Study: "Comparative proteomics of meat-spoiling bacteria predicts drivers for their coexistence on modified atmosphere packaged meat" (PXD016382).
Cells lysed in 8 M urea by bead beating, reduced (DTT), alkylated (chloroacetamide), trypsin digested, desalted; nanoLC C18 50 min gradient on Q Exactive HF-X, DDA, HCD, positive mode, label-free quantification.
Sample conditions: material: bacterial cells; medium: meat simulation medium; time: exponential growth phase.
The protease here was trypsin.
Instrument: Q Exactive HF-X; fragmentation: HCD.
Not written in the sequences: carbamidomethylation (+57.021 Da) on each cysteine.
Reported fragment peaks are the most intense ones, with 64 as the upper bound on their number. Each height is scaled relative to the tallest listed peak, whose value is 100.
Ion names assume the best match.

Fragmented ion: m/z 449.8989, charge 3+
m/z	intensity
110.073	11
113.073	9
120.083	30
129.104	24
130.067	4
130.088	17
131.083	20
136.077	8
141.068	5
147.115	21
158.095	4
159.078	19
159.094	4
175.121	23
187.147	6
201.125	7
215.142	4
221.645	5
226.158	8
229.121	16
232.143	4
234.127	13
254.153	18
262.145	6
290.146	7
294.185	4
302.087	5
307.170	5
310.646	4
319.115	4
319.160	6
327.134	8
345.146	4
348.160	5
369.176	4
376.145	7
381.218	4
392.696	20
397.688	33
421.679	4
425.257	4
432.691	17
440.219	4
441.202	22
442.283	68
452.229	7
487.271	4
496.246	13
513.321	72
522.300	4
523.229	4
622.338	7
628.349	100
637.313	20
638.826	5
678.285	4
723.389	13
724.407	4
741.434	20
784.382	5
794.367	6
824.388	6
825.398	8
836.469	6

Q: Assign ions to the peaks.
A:
| m/z | ion |
|---|---|
| 110.073 | imm. H |
| 131.083 | a2 |
| 136.077 | imm. Y |
| 141.068 | b2-H2O |
| 158.095 | y1-NH3 |
| 159.078 | b2 |
| 175.121 | y1 |
| 452.229 | y3 |
| 487.271 | y8++ |
| 622.338 | y5 |
| 638.826 | y11++ |
| 723.389 | y6 |
| 836.469 | y7 |

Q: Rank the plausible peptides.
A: ASTDHLTGLYNR, 99%
Likely also present: GTIDAPIGR, charge 2, m/z 450.26; its peaks: y2 232.143, y4 442.283, y5 513.321, y6 628.349, y7 741.434